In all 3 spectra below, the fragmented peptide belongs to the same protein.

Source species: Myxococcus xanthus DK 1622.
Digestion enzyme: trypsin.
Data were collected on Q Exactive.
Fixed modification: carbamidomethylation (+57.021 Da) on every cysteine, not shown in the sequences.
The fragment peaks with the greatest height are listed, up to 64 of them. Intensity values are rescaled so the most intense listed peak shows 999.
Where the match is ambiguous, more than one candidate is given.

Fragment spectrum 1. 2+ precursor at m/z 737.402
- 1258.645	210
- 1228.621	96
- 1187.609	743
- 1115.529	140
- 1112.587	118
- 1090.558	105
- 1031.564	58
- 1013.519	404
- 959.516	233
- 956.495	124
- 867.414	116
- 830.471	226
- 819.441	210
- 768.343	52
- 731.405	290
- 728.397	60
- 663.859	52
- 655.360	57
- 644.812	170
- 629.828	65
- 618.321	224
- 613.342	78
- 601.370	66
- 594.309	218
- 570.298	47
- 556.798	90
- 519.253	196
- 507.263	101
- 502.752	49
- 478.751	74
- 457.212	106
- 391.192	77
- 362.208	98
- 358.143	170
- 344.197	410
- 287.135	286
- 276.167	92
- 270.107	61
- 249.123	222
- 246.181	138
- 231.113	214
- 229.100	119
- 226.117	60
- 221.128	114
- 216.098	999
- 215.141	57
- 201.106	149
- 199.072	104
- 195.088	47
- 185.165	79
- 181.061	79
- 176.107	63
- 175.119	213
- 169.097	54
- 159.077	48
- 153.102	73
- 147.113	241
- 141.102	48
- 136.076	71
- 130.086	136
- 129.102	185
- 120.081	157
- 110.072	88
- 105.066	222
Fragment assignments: [(147.113, "y1"), (246.181, "y2"), (601.370, "y6"), (819.441, "y8"), (956.495, "y9"), (478.751, "y9++"), (1013.519, "y10"), (507.263, "y10++"), (1112.587, "y11"), (556.798, "y11++"), (613.342, "y12++"), (663.859, "y13++"), (249.123, "b2"), (362.208, "b3"), (655.360, "b6"), (1115.529, "b11"), (1228.621, "b12"), (129.102, "y1-H2O"), (130.086, "y1-NH3"), (231.113, "b2-H2O"), (344.197, "b3-H2O"), (221.128, "a2"), (728.397, "p-H2O++"), (110.072, "Imm-H"), (120.081, "Imm-F")]
Likeliest peptide: FTLVGHSMGGQLVK
Est. probability: 0.99
Probable co-eluting peptide: SQAPMEVLVQTDR (2+, m/z 737.37): y1 175.119, b2 216.098, b3 287.135, y3 391.192, y4 519.253, y5 618.321, y6 731.405, y7 830.471, y8 959.516, y9 1090.558, y10 1187.609, y11 1258.645

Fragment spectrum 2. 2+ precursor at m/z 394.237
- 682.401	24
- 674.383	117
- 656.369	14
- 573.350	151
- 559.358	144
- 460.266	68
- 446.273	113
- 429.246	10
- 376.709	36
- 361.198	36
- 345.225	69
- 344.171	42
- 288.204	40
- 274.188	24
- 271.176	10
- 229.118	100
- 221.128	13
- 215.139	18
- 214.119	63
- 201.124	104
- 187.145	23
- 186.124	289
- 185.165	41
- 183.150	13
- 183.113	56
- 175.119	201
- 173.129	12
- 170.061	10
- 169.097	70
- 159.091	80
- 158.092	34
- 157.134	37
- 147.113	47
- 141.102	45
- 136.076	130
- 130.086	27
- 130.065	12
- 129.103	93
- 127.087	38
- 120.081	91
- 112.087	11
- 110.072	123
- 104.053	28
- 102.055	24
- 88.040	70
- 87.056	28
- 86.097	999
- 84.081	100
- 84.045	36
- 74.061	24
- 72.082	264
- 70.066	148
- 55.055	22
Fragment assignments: [(175.119, "y1"), (288.204, "y2"), (345.225, "y3"), (446.273, "y4"), (559.358, "y5"), (674.383, "y6"), (229.118, "b2"), (158.092, "y1-NH3"), (271.176, "y2-NH3"), (429.246, "y4-NH3"), (656.369, "y6-H2O"), (201.124, "a2"), (187.145, "int LT-CO"), (215.139, "int LT"), (74.061, "Imm-T"), (86.097, "Imm-L/I"), (88.040, "Imm-D"), (112.087, "Imm-R-NH3")]
Likeliest peptide: LDLTGLR
Est. probability: 0.99

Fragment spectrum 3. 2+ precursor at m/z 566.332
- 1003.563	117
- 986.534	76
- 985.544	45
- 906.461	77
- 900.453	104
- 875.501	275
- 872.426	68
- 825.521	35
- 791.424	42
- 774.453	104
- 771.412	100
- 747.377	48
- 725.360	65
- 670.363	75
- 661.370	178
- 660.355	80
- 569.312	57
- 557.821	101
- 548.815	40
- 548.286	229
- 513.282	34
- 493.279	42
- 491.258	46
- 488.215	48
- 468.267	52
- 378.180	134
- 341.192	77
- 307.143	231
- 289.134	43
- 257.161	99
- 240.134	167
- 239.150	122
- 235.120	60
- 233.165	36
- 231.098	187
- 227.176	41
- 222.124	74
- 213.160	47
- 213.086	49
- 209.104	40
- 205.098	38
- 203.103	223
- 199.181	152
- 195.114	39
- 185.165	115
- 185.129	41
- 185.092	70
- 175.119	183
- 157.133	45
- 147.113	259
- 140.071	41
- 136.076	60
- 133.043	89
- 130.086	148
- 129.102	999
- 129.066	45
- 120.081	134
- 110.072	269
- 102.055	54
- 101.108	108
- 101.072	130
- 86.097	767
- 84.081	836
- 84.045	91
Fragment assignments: [(147.113, "y1"), (307.143, "y2"), (378.180, "y3"), (548.286, "y5"), (661.370, "y6"), (774.453, "y7"), (875.501, "y8"), (1003.563, "y9"), (257.161, "b2"), (825.521, "b8"), (985.544, "b9"), (493.279, "b9++"), (129.102, "y1-H2O"), (130.086, "y1-NH3"), (289.134, "y2-H2O"), (986.534, "y9-NH3"), (239.150, "b2-H2O"), (240.134, "b2-NH3"), (101.108, "a1"), (557.821, "p-NH3++"), (84.045, "Imm-Q-NH3"), (84.081, "Imm-K-NH3"), (86.097, "Imm-L/I"), (101.072, "Imm-Q"), (133.043, "Imm-C(cam)")]
Likeliest peptide: KQTILGLACK
Est. probability: 0.99

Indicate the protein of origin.
Hydrolase, alpha/beta fold family (MXAN_0158, Q1DFY2).

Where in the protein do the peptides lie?
LDLTGLR (44-50), FTLVGHSMGGQLVK (90-103), KQTILGLACK (147-156).

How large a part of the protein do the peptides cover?
31 out of 261 residues (12%).